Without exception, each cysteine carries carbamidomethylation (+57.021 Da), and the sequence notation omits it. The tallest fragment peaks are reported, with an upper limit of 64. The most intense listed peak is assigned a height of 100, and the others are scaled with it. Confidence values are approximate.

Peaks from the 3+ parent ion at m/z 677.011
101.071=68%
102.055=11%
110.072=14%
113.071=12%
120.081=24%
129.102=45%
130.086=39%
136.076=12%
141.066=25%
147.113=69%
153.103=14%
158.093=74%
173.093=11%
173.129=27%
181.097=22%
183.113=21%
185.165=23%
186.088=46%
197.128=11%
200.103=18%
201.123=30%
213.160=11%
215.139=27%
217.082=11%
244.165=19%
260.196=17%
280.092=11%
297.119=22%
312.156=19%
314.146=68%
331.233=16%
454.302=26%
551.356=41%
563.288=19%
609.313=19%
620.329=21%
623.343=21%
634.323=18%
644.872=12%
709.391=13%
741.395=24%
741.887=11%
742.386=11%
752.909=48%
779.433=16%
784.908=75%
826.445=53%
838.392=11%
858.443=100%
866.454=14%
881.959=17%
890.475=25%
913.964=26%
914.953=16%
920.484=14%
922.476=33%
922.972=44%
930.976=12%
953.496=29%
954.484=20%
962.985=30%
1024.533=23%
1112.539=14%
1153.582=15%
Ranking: {"NAQFSEIQM[Oxidation]ERQPPPLK": 0.99}
Modifications: oxidation on M9
Formula: C88H141N25O28S
Calculated monoisotopic mass: 2028.0099 Da
Cleavages seen: 9 of 16
Protein: Thiol S-methyltransferase TMT1B (TMT1B, Q6UX53)
Taxon: Homo sapiens
Observed mass: 2028.011 Da
Residues whose order the peaks leave open: N1-A2, E6-I7, Q8-Q12
Fragment annotation:
mz,ion
858.443,y14(2+)
784.908,y13(2+)
158.093,a2
147.113,y1
314.146,b3
101.071,immonium Q
826.445,y14-CH4SO(2+)
752.909,y13-CH4SO(2+)
186.088,b2
129.102,y1-H2O
922.972,y15(2+)+i
551.356,y5
130.086,y1-NH3
922.476,y15(2+)
454.302,y4
913.964,y15-NH3(2+)
890.475,y15-CH4SO(2+)
120.081,immonium F
741.395,y12(2+)
297.119,b3-NH3
620.329,y10(2+)
200.103,internal-AQ
260.196,y2
709.391,y12-CH4SO(2+)
102.055,immonium E
217.082,internal-SE

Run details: The biological material was derived from Homo sapiens. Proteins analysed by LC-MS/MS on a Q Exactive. Recorded for this sample: method: Q Exactive, LC-MS/MS. Fragmentation by HCD.